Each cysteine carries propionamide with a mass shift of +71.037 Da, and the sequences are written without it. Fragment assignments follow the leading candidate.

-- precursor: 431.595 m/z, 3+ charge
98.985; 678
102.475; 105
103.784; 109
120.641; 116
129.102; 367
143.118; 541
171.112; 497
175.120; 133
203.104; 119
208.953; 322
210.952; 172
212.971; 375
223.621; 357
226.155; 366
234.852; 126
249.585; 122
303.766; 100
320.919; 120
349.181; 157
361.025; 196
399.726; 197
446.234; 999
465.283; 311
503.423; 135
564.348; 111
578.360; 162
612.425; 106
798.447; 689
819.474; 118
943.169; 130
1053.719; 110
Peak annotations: 143.12 = a(2); 171.11 = b(2); 175.12 = y(1); 223.62 = y(4)^2+; 226.16 = int(PK); 349.18 = y(3); 399.73 = y(8)^2+; 446.23 = y(4); 465.28 = int(PKPAA); 798.45 = y(8)
Proposed peptide: AVVPKPAALPSSR
Posterior probability: 0.90
Modifications: none; Formula: C58H101N17O16; Theoretical neutral mass: 1291.7612 Da; Intensity explained: 52%; Observed mass: 1291.763 Da

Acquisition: In terms of species, the sample is from Bos taurus. Peptides were produced with trypsin as the protease. MS instrument: Q Exactive HF.